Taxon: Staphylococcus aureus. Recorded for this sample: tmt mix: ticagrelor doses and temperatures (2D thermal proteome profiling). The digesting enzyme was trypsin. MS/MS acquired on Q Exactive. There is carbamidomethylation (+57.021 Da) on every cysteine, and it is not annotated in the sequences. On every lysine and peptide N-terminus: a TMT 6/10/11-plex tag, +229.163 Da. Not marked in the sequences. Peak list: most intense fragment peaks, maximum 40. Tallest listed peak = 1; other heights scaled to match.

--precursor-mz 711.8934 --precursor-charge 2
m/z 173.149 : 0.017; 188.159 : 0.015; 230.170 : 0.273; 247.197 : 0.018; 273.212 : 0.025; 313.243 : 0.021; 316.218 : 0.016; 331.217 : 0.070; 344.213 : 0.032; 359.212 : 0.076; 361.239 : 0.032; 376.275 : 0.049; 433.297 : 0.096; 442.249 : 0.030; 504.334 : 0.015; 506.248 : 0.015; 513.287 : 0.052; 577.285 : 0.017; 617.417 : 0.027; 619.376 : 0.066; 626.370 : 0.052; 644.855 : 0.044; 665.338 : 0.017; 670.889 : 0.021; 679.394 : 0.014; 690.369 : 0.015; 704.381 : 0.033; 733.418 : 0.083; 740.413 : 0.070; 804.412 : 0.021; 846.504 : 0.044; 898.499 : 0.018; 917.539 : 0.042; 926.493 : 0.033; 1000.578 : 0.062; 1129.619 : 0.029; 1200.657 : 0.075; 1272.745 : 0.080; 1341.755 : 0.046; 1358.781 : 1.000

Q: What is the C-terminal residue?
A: Lysine, written K.

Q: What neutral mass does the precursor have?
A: 1421.772 Da, obtained as 2 × (m/z − 1.00728).

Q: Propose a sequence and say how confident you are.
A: EM(ox)ALNWGK
Probability correct: 99%
Alternatives: -

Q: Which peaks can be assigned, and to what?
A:
| m/z | ion |
|---|---|
| 376.28 | y1 |
| 433.30 | y2 |
| 619.38 | y3 |
| 733.42 | y4 |
| 846.50 | y5 |
| 917.54 | y6 |
| 359.21 | b1 |
| 506.25 | b2 |
| 577.29 | b3 |
| 690.37 | b4 |
| 804.41 | b5 |
| 1000.58 | y7-CH4SO |
| 442.25 | b2-CH4SO |
| 513.29 | b3-CH4SO |
| 626.37 | b4-CH4SO |
| 740.41 | b5-CH4SO |
| 926.49 | b6-CH4SO |
| 331.22 | a1 |
| 230.17 | cleaved tag |

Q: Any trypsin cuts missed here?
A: It has none.

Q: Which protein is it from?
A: D-lactate dehydrogenase (ldhD, P72357), residues 15 to 22 (shared; other genes: 5).

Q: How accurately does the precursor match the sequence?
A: Calculated m/z 711.8944 implies an error of -1.4 ppm.

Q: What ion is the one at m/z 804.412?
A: m/z 804.412 is assigned as b5, that is, the first 5 residues (EMALN), charge 1+.